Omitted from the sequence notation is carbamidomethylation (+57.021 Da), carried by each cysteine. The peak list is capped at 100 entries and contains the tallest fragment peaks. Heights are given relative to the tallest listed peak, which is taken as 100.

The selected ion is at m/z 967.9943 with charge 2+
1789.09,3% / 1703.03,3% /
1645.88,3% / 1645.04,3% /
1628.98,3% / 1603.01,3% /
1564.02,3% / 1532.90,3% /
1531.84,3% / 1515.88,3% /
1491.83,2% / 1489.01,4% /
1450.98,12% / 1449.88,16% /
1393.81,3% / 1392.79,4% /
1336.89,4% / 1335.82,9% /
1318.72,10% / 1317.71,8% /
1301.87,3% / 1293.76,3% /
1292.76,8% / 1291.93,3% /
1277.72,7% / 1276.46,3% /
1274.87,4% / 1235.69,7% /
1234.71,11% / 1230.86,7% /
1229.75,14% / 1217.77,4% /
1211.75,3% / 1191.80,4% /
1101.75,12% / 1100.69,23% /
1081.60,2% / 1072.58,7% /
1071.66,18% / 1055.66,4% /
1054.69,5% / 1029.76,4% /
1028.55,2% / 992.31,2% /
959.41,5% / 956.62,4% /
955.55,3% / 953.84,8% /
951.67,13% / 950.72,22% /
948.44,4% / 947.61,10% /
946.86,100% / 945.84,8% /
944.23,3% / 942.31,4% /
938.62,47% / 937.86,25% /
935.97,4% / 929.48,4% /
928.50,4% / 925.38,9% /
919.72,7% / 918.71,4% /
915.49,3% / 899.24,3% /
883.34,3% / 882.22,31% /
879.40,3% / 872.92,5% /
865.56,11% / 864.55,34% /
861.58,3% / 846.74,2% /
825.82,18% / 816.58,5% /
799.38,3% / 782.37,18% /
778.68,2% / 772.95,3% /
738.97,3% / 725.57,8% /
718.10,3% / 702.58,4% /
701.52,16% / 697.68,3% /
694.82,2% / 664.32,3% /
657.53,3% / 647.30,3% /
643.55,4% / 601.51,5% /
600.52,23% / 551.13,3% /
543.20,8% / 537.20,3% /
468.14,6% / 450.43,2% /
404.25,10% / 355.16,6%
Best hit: [+43.0058]-EISLGYEHVYTPVLGSK
Confidence in the match: probable, 85%
Elemental formula: C88H135N21O28 | Theoretical neutral mass: 1933.9785 Da | Bonds covered: 13 of 16 | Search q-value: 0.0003 | Protein match: Threonine--tRNA ligase 1 (thrS, P18255) | Neutral mass: 1933.974 Da | Stretches of unproven order: H8-V9, P12-V13, G15-S16
Ion assignments: y4 = 404.25, y6 = 600.52, y6 isotope = 601.51, y7 = 701.52, y7 isotope = 702.58, y13++ = 725.57, y14++ = 782.37, y15++ = 825.82, y8 = 864.55, y8 isotope = 865.56, y16++ = 882.22, b9 = 1071.66, b9 isotope = 1072.58, y10 = 1100.69, y10 isotope = 1101.75, y11-H2O = 1211.75, y11 = 1229.75, y11 isotope = 1230.86, b10 = 1234.71, b10 isotope = 1235.69, b11-H2O = 1317.71, b11-NH3 = 1318.72, b11 = 1335.82, b11 isotope = 1336.89, y12 = 1392.79, y12 isotope = 1393.81, y13 = 1449.88, y13 isotope = 1450.98, b13 = 1531.84, b13 isotope = 1532.90, b14 = 1645.04, b16 = 1789.09

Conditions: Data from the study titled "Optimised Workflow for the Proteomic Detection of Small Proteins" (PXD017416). Sample organism: Bacillus subtilis subsp. subtilis str. 168. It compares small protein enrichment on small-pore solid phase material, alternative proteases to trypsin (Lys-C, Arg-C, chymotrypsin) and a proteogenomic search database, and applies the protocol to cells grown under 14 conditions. Experimental condition: strain: 168 trp+; material: cells; extract: Lys-C digest; method: LTQ Orbitrap Elite, CID. Protease used: trypsin. Precursor fragmentation: CID. Fragment masses are of low resolution, good to about 0.5 m/z.